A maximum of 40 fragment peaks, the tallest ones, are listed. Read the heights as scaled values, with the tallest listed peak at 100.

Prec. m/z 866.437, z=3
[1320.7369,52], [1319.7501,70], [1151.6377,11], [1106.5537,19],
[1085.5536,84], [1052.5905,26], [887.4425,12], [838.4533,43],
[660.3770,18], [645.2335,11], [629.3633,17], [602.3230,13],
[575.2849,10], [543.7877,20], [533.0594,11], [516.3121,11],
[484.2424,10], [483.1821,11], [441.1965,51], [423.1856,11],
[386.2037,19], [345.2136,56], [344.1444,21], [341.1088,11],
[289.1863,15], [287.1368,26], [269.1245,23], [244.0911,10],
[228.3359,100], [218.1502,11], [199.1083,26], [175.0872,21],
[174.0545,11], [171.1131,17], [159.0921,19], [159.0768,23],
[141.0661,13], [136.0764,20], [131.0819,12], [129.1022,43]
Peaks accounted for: 602.3230 = y_5, 838.4533 = y_7, 1052.5905 = y_9, 1151.6377 = y_10, 1319.7501 = y_12, 660.3770 = y_12^2, 1106.5537 = y_20^2, 159.0768 = b_2, 287.1368 = b_3, 386.2037 = b_4, 141.0661 = b_2-H2O, 269.1245 = b_3-H2O, 131.0819 = a_2
Best match: ASQVFSTAEDNQPAVTIHVLQGER
Match probability: 90%
Elemental formula: C111H177N33O39
Calculated mass: 2596.2881 Da
Order not shown by the fragments: A1-S2, F5-Q12, P13-A14, T16-I17, H18-V19, L20-R24

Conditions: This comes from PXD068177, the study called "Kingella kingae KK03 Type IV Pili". Derived from Kingella kingae PYKK081. The sample: strain: KK03; genotype: wild type; material: purified type IV pili; medium: chocolate agar. Peptides were produced with trypsin as the protease. What were the spectra measured on? Orbitrap Exploris 480.